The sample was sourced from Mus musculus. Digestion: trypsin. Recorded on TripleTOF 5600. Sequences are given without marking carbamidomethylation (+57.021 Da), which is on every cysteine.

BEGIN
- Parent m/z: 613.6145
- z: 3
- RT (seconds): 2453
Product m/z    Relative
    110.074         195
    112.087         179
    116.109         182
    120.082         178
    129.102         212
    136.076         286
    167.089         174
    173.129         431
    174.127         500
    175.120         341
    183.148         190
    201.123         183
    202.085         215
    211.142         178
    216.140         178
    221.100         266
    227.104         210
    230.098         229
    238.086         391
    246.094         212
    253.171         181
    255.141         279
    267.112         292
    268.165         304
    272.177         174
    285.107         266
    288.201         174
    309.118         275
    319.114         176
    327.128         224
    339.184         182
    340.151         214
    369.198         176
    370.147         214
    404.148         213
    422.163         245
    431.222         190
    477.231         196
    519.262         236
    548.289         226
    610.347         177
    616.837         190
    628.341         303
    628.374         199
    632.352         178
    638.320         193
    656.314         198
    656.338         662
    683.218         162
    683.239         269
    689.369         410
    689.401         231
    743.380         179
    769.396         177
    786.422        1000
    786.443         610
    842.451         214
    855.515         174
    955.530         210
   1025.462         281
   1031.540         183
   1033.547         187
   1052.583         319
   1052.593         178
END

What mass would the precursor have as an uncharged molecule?
The calculation (m/z − 1.00728) × 3 returns 1837.822 Da.

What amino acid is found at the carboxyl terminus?
It is arginine (R).

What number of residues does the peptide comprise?
15 residues.

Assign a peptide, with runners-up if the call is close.
- M(+15.99)HHTCPCLPGLACLR - 0.99

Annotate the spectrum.
786.422 y7; 689.369 y6; 175.120 y1; 268.165 LPG internal; 683.239 b5; 221.100 b2-CH4SO; 285.107 b2; 422.163 b3; 519.262 y4; 404.148 b3-H2O; 110.074 immonium H; 112.087 immonium R-NH3; 632.352 y5; 769.396 y7-NH3; 288.201 y2